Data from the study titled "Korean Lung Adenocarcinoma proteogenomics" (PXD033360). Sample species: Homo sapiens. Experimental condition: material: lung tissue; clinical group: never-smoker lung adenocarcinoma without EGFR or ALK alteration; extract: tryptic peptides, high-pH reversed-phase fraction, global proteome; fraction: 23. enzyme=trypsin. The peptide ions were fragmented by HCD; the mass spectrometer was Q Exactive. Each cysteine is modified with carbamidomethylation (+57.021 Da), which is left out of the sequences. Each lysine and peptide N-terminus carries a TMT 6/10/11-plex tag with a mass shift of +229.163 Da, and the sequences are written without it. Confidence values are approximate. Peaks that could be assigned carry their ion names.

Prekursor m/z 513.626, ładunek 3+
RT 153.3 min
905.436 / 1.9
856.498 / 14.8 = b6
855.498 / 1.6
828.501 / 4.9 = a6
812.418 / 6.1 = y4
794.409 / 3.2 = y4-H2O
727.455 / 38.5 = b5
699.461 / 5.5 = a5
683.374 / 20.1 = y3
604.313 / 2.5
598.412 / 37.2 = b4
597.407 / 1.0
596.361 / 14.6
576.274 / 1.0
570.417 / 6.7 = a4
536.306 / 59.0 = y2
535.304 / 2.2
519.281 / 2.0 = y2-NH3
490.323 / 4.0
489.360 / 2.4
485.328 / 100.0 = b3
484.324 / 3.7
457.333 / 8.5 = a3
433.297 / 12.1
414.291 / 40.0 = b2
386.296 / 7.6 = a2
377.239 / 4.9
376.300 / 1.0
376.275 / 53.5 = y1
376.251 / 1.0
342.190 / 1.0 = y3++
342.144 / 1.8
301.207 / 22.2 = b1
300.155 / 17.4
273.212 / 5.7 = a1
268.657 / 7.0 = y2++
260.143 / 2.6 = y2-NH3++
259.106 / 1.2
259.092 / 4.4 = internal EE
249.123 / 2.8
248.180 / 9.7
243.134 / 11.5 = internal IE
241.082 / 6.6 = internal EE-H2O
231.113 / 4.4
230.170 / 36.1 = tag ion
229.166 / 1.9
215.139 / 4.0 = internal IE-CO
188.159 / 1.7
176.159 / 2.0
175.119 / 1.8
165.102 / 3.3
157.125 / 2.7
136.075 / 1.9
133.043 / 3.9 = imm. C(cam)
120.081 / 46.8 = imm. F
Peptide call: ALAIEEFCK
P(correct): 0.99
Close rivals: none
Chemical formula: C64[13C]8H117N13[15N]2O19S
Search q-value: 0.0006
Protein match: Palmitoyl-protein thioesterase ABHD10, mitochondrial (ABHD10, Q9NUJ1)
Species: Homo sapiens
Observed mass: 1537.856 Da
Residues the ladder does not order: none